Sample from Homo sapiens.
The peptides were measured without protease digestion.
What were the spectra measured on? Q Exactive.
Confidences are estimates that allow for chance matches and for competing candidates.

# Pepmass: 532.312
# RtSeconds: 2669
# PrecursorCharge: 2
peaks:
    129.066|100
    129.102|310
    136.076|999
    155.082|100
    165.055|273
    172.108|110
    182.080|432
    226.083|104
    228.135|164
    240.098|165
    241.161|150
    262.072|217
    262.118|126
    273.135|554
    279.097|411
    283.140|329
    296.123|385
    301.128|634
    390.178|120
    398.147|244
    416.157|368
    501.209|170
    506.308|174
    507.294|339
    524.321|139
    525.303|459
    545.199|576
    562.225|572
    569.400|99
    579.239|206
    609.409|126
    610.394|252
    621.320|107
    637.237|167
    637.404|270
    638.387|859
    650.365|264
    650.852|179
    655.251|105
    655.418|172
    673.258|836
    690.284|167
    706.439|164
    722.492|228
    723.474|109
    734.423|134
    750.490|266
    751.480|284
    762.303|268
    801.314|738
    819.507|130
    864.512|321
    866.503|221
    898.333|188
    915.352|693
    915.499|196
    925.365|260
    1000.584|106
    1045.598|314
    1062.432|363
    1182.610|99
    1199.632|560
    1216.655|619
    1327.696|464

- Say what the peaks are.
  immonium Y 136.076
a2 172.108
y1 182.080
y2-NH3 279.097
b3-H2O 283.140
y2 296.123
b5-H2O 524.321
b5-NH3 525.303
b6-H2O 637.404
b6-NH3 638.387
b6 655.418
b7-H2O 750.490
b7-NH3 751.480
y7 864.512

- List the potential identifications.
  #1 QATKLILNY: 99%

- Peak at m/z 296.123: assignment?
  m/z 296.123 is labelled y2, which refers to the last 2 residues (NY), charge 1+.

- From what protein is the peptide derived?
  Neurofibromin (NF1, P21359), residues 786 to 794.

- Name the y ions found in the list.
  y1, y2 and y7.

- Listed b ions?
  b6.